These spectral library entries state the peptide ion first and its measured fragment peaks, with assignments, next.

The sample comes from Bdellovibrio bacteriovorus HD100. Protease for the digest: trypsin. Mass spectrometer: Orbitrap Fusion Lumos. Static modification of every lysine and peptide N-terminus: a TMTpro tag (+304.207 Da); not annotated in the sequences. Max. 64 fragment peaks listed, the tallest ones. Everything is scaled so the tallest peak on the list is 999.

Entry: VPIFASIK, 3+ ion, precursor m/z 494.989
<pre>
110.071  122
120.080  446 imm(F)
209.103  21
219.112  25 internal FA
226.817  309
226.833  55
230.170  39
251.171  96
259.894  19
288.133  51
293.715  24
305.214  110 whole tag
323.225  42
376.289  72 a1
388.288  47
390.303  36
395.165  22
403.278  38
404.282  736 b1
418.299  65
450.317  40
451.320  999 y1
460.948  21
478.965  23
501.336  53 b2
515.305  211
522.357  128
536.822  29
550.825  183
564.403  225 y2
586.422  156 a3
600.856  21
613.416  35
614.419  923 b3
628.868  94
632.393  63
643.674  28
651.435  207 y3
704.462  33 y4-H2O
722.473  101 y4
745.472  129
761.485  130 b4
833.744  20
869.542  30 y5
892.547  180
901.547  72 b6-H2O
1155.800  26
1202.735  19
</pre>
How sure: 99%

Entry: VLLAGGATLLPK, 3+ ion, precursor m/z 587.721
<pre>
110.071  95
212.102  54
226.118  26
226.812  68
226.828  108
230.170  52
251.149  37
269.124  118
274.689  168 y2^2
302.149  82
305.214  60 whole tag
315.728  38
340.160  25
351.247  168
362.235  38
379.757  250
387.238  34
388.287  42
404.282  83 b1
408.268  271
443.787  57
451.319  276 y1
452.282  71
461.304  42
471.308  45
485.305  98
494.310  90
517.366  138 b2
527.850  40
531.326  63
542.806  50
547.367  56
548.372  999 y2
564.404  128
574.387  118
599.349  39
606.356  70
630.450  286 b3
646.348  78
661.456  81 y3
665.394  82
677.488  87
687.472  98
701.486  250 b4
758.508  134 b5
759.433  47
762.389  37
778.480  39
784.429  50
786.541  34
790.419  98
800.479  21
814.540  25
815.529  159 b6
831.493  22
834.466  159
861.462  27
872.515  21
886.565  93 b7
943.591  27
947.551  109
958.511  87
969.602  245 b8-H2O
987.614  92 b8
</pre>
How sure: 99%

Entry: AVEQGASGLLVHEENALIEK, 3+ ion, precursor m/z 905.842
<pre>
110.071  226 imm(H)
226.813  683
226.829  788
230.169  220
237.133  109 internal VH
267.108  147 internal HE
305.214  174 whole tag
348.256  102 a1
376.250  316 b1
395.223  342
430.742  533
447.739  84
451.319  683 y1
465.252  170
475.319  281 b2
477.108  97
493.764  690
502.768  211
559.311  307
562.351  94 y2-H2O
580.361  999 y2
581.230  129
604.362  341 b3
615.852  187
693.444  654 y3
693.875  457 y9^2
694.313  123
708.454  108
732.420  276 b4
733.917  283 b12^2
734.417  311 b12^2 iso1
743.414  84 y10^2
784.438  132
789.441  176 b5
798.436  376 b13^2
806.530  453 y4
807.395  89
860.477  258 b6
862.961  203 b14^2
863.458  235 b14^2 iso1
877.565  295 y5
899.843  95 p-H2O^3
919.979  274 b15^2
920.479  490 b15^2 iso1
947.509  251 b7
955.500  288 b16^2
955.999  647 b16^2 iso1
991.609  297 y6
1003.543  90
1004.528  704 b8
1012.542  245
1057.079  92
1069.081  135
1089.611  132
1102.634  143 y7-H2O
1117.612  550 b9
1120.644  314 y7
1230.696  387 b10
1231.697  399 b10 iso1
1249.692  271 y8
1278.691  253
1329.760  443 b11
1386.744  413 y9
1485.831  152 y10
</pre>
How sure: 99%

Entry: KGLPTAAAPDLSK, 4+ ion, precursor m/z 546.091
<pre>
110.071  183
207.547  45
213.087  55
226.818  999
226.834  170
230.170  66
230.733  47
243.341  64
260.683  44
275.825  52
280.553  43
303.847  46
305.215  71 whole tag
323.228  56
332.217  47
354.666  44
369.261  61 b1^2
376.252  99
388.290  67
397.773  57 b2^2
426.774  56
428.291  59
432.263  59 y5^2
433.273  909
451.321  241 y1
454.314  225 b3^2
461.304  71
463.944  57
483.798  149
518.361  658
519.315  269
538.354  209 y2
575.857  235
588.883  235 b6^2
624.401  185 b7^2
632.399  143
632.902  147
659.919  112 b8^2
689.438  63
704.349  76
705.349  81
738.457  97
739.923  65
741.425  67
745.205  75
766.463  93 y4
803.417  81
804.410  65
916.501  67
2177.005  56
</pre>
How sure: 99%

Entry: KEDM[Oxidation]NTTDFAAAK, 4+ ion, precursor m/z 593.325
<pre>
221.084  90
225.043  46
226.817  407
226.832  126
230.170  150
233.180  93
239.095  160
243.436  41
285.009  316
299.061  240
305.214  132 whole tag
344.976  59
345.218  59
355.069  967
359.028  70
369.262  55 b1^2
373.080  61
376.880  41
388.287  123
433.240  90
433.784  84 b2^2
434.258  269
442.572  153
448.576  206
451.320  974 y1
470.250  111
476.254  99
491.296  344 b3^2
522.357  593 y2
564.814  336 b4^2
566.347  76
575.300  84
577.824  312
589.836  92
620.337  63
621.834  325 b5^2
629.342  43
634.371  43
663.358  65 b6-H2O^2
664.429  130 y4
672.359  63 b6^2
716.385  82
735.362  276
748.394  339
752.429  271
753.371  78
771.887  78 b8-NH3^2
779.898  91
780.396  999 b8^2
821.932  61
839.936  41
853.922  136
881.467  88
889.449  40 b10^2
926.521  51 y6
953.507  87
956.513  148
997.519  42
1013.537  55
1023.552  66
1024.542  840
1028.547  940
1030.553  674
1155.803  41
</pre>
How sure: 99%